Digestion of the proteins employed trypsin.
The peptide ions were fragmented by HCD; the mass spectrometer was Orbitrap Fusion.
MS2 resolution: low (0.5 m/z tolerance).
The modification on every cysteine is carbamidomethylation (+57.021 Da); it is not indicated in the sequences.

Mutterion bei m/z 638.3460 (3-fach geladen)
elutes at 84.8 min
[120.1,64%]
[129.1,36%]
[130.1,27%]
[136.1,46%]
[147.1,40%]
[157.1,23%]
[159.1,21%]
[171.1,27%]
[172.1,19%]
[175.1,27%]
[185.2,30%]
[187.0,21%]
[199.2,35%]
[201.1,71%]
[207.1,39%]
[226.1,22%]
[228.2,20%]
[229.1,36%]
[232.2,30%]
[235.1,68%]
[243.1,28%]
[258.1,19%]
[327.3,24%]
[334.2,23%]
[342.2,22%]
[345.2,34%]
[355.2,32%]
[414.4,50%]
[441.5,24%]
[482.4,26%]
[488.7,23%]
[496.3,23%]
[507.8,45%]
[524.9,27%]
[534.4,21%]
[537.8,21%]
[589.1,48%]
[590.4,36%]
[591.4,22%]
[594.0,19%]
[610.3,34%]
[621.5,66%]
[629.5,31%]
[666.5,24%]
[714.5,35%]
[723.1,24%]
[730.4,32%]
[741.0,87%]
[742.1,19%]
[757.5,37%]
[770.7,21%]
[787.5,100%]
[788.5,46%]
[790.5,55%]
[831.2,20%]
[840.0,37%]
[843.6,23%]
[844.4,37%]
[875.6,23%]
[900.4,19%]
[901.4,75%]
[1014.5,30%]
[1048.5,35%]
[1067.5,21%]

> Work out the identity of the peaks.
175.1 [y1+ +R] | 232.2 [y2+ +G] | 345.2 [y3+ +L] | 482.4 [y4+ +H] | 629.5 [y5+ +F] | 730.4 [y6+ +T] | 787.5 [y7+ +G] | 1014.5 [y9+ +NI] | 621.5 [y12++ +AGV] | 714.5 [y14++ +GE] | 171.1 [b2+ +LG] | 157.1 [y1-H2O+] | 327.3 [y3-H2O+] | 441.5 [b10-H2O++] | 900.4 [y8+ or y18++] | 120.1 [immonium F] | 788.5 [y7+ isotope]

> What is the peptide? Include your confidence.
LGTTLGEAGVNIGTFHLGR
Assignment confidence: confident